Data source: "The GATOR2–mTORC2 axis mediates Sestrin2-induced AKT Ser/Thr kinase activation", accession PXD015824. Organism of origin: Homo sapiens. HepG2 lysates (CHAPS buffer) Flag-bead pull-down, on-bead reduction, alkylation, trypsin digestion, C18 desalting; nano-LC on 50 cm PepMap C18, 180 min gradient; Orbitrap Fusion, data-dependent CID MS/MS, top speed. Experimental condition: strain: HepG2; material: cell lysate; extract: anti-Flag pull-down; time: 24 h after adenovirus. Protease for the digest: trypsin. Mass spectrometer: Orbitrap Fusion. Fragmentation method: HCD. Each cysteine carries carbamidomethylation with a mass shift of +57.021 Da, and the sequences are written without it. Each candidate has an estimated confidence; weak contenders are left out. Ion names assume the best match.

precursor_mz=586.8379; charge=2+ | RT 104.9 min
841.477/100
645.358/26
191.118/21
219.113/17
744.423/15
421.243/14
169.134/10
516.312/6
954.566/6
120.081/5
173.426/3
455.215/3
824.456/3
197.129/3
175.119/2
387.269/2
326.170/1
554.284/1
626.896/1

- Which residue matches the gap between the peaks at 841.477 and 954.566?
  Subtraction gives 113.089, which matches the residue mass of leucine or isoleucine (L/I) (113.084).

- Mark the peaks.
  175.119 y1
387.269 y3
516.312 y4
645.358 y5
744.423 y6
841.477 y7
421.243 y7++
954.566 y8
219.113 b2
824.456 y7-NH3
191.118 a2
169.134 int PV-CO
197.129 int PV
326.170 int PVE
455.215 int PVEE
554.284 int PVEEV
120.081 imm. F

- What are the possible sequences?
    AFIPVEEVLR | 0.99